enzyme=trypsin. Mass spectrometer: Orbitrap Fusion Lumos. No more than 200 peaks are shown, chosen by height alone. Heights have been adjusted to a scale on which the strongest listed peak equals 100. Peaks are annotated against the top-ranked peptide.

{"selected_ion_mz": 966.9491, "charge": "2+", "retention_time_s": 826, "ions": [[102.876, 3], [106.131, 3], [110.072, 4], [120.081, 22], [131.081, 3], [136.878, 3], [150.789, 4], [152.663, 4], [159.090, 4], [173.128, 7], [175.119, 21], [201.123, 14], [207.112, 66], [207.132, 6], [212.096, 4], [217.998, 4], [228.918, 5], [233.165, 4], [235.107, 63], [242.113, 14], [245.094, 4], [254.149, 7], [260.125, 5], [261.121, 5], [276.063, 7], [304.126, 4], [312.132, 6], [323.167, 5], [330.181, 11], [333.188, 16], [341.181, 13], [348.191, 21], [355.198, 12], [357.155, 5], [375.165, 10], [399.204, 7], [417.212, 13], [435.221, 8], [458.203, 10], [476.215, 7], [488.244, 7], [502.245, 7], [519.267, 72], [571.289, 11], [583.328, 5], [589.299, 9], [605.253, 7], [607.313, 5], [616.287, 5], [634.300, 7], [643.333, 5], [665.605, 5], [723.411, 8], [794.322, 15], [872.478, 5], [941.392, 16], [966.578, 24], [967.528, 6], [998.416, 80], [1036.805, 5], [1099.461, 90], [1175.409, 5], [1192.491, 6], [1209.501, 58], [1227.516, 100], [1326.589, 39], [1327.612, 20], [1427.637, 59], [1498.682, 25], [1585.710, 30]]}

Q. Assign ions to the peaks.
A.
* 175.119 = y_1
* 333.188 = y_3
* 519.267 = y_4
* 634.300 = y_5
* 794.322 = y_6
* 941.392 = y_7
* 998.416 = y_8
* 1099.461 = y_9
* 1227.516 = y_10
* 1326.589 = y_11
* 1427.637 = y_12
* 1498.682 = y_13
* 1585.710 = y_14
* 235.107 = b_2
* 348.191 = b_3
* 435.221 = b_4
* 607.313 = b_6
* 502.245 = y_4-NH3
* 616.287 = y_5-H2O
* 1209.501 = y_10-H2O
* 605.253 = y_10-H2O^2
* 330.181 = b_3-H2O
* 417.212 = b_4-H2O
* 488.244 = b_5-H2O
* 589.299 = b_6-H2O
* 207.112 = a_2
* 173.128 = IS-CO internal
* 201.123 = IS internal
* 242.113 = SAT-H2O internal
* 260.125 = SAT internal
* 276.063 = C(cam)D internal
* 120.081 = imm(F)
* 159.090 = imm(W)

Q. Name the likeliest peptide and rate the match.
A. SFISATVQTGFC(cam)DWSAR (confidence 99%)